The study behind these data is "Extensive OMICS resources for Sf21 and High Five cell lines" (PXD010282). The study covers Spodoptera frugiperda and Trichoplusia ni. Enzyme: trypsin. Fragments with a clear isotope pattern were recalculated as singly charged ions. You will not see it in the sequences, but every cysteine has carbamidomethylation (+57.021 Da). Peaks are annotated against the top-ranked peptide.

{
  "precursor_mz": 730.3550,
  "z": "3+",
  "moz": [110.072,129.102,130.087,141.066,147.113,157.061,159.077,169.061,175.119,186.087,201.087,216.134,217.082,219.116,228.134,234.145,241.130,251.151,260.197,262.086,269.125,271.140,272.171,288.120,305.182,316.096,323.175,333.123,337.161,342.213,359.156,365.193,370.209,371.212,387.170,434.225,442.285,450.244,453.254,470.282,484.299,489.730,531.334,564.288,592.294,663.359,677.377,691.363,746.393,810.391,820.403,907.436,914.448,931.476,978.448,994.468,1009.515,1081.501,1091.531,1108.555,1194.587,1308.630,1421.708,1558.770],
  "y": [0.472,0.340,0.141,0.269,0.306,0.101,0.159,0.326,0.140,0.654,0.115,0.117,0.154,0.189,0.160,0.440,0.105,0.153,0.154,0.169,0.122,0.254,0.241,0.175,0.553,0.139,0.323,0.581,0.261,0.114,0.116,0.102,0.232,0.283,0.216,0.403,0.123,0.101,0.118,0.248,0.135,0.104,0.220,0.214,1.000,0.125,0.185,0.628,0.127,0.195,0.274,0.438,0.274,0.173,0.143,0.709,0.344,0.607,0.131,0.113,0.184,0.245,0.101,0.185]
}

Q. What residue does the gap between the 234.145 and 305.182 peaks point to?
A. Observed difference: 71.037. Matching residue: alanine (A). Residue mass: 71.037.

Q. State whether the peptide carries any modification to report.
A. Yes, it carries oxidation on M3.

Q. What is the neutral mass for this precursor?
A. Applying (m/z − 1.00728) × 3 yields 2188.043 Da.

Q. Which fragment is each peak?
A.
147.11,y(1)+
234.15,y(2)+
305.18,y(3)+
434.23,y(4)+
592.29,y(6)+
691.36,y(7)+
820.40,y(8)+
907.44,y(9)+
994.47,y(10)+
1081.50,y(11)+
1194.59,y(12)+
1308.63,y(13)+
1421.71,y(14)+
1558.77,y(15)+
186.09,b(2)+
333.12,b(3)+
1108.56,b(10)+
129.10,y(1)-H2O+
130.09,y(1)-NH3+
216.13,y(2)-H2O+
169.06,b(2)-NH3+
269.13,b(3)-CH4SO+
316.10,b(3)-NH3+
931.48,b(9)-CH4SO+
489.73,b(9)-NH3++
1091.53,b(10)-NH3+
141.07,int SA-H2O
159.08,int SA
201.09,int AE
217.08,int SE
228.13,int LN
251.15,int HL
262.09,int NM[Oxidation]
288.12,int SAE
337.16,int AQH
359.16,int SAEA
365.19,int HLN
450.24,int AQHL
110.07,imm H

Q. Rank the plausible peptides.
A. ANM[Oxidation]VAQHLNLSSSEVSAEASK
Estimated confidence: 99%